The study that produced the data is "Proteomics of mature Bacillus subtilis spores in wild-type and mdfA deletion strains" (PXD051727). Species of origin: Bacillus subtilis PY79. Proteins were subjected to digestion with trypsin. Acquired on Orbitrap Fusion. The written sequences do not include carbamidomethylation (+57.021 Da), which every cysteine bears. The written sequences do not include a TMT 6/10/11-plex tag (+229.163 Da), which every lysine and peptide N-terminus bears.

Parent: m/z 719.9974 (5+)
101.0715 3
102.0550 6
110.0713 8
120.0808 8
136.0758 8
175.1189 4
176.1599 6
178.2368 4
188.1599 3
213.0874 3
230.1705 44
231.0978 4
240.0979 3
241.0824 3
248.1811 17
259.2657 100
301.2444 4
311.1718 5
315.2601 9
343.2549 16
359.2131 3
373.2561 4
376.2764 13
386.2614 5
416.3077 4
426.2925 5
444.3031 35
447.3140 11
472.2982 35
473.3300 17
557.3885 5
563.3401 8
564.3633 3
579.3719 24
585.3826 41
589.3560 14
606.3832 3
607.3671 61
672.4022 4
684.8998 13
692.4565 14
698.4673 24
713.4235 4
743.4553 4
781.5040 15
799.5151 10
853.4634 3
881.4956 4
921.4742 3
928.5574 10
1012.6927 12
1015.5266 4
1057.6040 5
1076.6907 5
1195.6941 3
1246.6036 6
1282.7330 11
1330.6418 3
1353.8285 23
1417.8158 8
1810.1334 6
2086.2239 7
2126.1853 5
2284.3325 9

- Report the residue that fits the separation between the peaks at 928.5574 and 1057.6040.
  The two peaks differ by 129.0466; this matches glutamate (E), residue mass 129.0426.

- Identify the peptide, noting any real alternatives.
  LELLTEEQFNEM[+15.9949]VKPEDM[+15.9949]VKPK (90%)

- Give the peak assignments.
  376.2764 → y1
473.3300 → y2
1076.6907 → y5
1417.8158 → y8
343.2549 → b1
472.2982 → b2
585.3826 → b3
698.4673 → b4
799.5151 → b5
928.5574 → b6
1057.6040 → b7
1012.6927 → y5-CH4SO
2086.2239 → y12-CH4SO
781.5040 → b5-H2O
315.2601 → a1
444.3031 → a2
557.3885 → a3
101.0715 → imm. Q
102.0550 → imm. E
120.0808 → imm. F
230.1705 → cleaved tag

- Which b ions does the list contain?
  b1, b2, b3, b4, b5, b6 and b7.

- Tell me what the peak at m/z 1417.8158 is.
  The identity of the m/z 1417.8158 peak is y8: the last 8 residues (PEDMVKPK), charge 1+.